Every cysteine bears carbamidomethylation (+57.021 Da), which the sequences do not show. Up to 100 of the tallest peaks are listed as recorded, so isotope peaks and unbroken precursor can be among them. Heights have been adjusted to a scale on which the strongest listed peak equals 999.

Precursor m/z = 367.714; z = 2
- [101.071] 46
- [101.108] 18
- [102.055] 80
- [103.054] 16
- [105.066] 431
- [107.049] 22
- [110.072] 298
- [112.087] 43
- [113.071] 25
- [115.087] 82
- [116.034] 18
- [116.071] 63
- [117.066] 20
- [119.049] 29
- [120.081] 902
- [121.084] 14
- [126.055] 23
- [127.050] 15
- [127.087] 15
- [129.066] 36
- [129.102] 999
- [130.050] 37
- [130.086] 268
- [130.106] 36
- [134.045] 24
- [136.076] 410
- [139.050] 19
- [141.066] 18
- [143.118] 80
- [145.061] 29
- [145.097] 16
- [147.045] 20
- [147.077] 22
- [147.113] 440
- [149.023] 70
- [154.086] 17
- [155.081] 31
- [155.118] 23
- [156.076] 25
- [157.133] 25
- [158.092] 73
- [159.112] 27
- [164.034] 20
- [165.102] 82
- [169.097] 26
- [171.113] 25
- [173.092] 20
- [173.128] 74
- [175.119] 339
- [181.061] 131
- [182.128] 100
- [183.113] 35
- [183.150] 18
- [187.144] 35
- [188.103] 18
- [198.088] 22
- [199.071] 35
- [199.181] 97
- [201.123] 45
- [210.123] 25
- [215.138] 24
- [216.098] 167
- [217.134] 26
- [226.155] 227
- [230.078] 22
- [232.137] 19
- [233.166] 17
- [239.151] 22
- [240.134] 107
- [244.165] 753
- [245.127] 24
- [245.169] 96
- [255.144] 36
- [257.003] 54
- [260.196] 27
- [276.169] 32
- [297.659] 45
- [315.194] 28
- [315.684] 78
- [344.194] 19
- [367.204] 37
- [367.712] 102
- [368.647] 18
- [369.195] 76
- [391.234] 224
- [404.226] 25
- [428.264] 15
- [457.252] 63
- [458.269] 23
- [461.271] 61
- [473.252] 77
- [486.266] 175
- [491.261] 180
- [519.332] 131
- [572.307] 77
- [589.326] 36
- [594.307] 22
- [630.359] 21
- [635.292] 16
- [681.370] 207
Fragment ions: 147.11 = y1, 244.17 = y2, 391.23 = y3, 519.33 = y4, 129.07 = b2, 216.10 = b3, 344.19 = b4, 491.26 = b5, 129.10 = y1-H2O, 130.09 = y1-NH3, 226.16 = y2-H2O, 198.09 = b3-H2O, 473.25 = b5-H2O, 101.07 = a2, 188.10 = a3, 367.71 = prec(2+), 101.11 = Imm-K, 120.08 = Imm-F, 121.08 = Imm-F iso1, 130.11 = y1-H2O iso1, 245.17 = y2 iso1
Call: AGSKFPK 40% / KAGSFPK 20%
More than one sequence is compatible with the scan.
Measured neutral mass: 733.413 Da

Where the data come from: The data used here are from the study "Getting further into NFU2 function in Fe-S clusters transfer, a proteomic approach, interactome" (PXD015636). Sample source (organism): Arabidopsis thaliana. The study maps the protein interaction partners of the chloroplast iron-sulfur cluster transfer protein NFU2 in Arabidopsis. GFP-tagged protein complexes from crosslinked seedlings were captured by anti-GFP co-immunoprecipitation and identified by shotgun proteomics. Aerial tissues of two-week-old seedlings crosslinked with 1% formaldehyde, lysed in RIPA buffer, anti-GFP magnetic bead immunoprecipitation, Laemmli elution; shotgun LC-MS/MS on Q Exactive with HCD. Sample details: material: aerial tissues of seedlings; time: 2 weeks old; extract: anti-GFP co-immunoprecipitation after formaldehyde crosslinking. The digest was prepared with trypsin. Spectra were acquired on Q Exactive. Note that fragments of known charge are reported as if singly charged.